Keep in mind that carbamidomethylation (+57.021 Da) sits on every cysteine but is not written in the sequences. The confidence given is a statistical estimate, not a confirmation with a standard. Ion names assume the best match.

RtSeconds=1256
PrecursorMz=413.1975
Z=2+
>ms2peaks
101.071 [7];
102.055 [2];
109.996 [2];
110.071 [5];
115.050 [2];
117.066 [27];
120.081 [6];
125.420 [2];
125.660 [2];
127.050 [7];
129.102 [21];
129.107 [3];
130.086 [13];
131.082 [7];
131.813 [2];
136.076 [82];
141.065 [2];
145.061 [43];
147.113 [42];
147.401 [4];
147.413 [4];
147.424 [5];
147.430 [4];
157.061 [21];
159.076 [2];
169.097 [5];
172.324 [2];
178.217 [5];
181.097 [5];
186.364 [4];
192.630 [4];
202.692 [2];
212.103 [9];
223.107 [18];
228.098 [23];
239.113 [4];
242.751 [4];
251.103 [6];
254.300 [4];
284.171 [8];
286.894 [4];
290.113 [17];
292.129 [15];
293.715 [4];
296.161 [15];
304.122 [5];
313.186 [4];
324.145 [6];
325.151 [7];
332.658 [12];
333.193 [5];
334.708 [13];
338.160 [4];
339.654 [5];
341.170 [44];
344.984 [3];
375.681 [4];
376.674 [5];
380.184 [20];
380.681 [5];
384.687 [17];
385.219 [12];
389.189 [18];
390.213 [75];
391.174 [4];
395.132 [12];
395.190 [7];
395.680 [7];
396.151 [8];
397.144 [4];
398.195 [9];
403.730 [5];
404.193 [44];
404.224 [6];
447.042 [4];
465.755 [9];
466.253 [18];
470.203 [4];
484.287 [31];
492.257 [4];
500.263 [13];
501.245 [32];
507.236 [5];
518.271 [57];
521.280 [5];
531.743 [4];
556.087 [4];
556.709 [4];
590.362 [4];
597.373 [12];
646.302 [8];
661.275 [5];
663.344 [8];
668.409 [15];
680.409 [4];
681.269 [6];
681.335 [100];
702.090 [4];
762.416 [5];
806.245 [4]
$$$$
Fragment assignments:
101.071 → immonium Q
117.066 → a2
127.050 → b2-H2O
129.102 → y1-H2O
130.086 → y1-NH3
136.076 → immonium Y
145.061 → b2
147.113 → y1
223.107 → internal-SY-CO
251.103 → internal-SY
290.113 → b3-H2O
292.129 → internal-YQ
332.658 → y5-NH3++
333.193 → y2
341.170 → y5++
375.681 → y6-H2O++
384.687 → y6++
390.213 → y3
404.193 → prec-H2O++
500.263 → y4-H2O
501.245 → y4-NH3
518.271 → y4
661.275 → b6-H2O
681.335 → y5
Top hit: GSYQGWK, 99%
Modifications: none; Matched intensity: 58%; Bond coverage: 6 of 6; Residues whose order the peaks leave open: none

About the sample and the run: Conditions of this sample: run type: standard. Fragmentation = HCD. No biological sample was used; the peptides were synthesised.